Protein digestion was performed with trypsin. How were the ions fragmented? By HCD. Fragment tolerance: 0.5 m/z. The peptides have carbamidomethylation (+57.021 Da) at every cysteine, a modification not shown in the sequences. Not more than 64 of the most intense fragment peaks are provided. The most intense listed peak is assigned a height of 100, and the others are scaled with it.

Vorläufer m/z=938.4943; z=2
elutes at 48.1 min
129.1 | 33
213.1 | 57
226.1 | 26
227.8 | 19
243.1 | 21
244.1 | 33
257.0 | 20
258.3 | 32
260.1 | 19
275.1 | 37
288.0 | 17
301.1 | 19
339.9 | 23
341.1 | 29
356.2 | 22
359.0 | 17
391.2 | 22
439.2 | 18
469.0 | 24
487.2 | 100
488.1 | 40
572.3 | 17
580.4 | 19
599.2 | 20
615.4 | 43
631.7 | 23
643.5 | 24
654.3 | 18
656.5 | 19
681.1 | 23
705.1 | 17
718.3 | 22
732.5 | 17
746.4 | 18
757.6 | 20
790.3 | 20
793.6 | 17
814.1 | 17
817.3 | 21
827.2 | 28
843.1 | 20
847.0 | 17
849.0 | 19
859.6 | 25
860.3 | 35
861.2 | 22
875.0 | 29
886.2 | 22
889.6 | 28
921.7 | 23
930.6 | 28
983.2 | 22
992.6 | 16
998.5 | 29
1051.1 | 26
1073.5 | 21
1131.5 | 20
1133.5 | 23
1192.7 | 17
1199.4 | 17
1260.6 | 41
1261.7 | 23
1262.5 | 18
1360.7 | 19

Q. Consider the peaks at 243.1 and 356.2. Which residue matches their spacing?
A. Gap: 113.1 | Match: leucine or isoleucine (L/I) | Residue mass: 113.1

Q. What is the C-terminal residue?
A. K, that is, lysine.

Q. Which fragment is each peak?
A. 275.1 is y2 | 487.2 is y4 | 615.4 is y5 | 746.4 is y6 | 859.6 is y7 | 1073.5 is y9 | 1360.7 is y11 | 681.1 is y11(2+) | 243.1 is b2 | 356.2 is b3 | 129.1 is y1-H2O | 258.3 is y2-NH3 | 226.1 is b2-NH3 | 599.2 is b5-H2O | 488.1 is y4 iso1

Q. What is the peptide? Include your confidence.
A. KNLCTWTILMKPDQK (confidence 99%)

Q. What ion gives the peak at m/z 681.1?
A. For m/z 681.1, the assignment is y11(2+): the last 11 residues (TWTILMKPDQK), charge 2+.

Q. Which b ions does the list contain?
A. b2 and b3.

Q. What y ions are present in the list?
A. y2, y4, y5, y6, y7, y9 and y11.

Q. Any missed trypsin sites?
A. 1, on the C-terminal side of K1.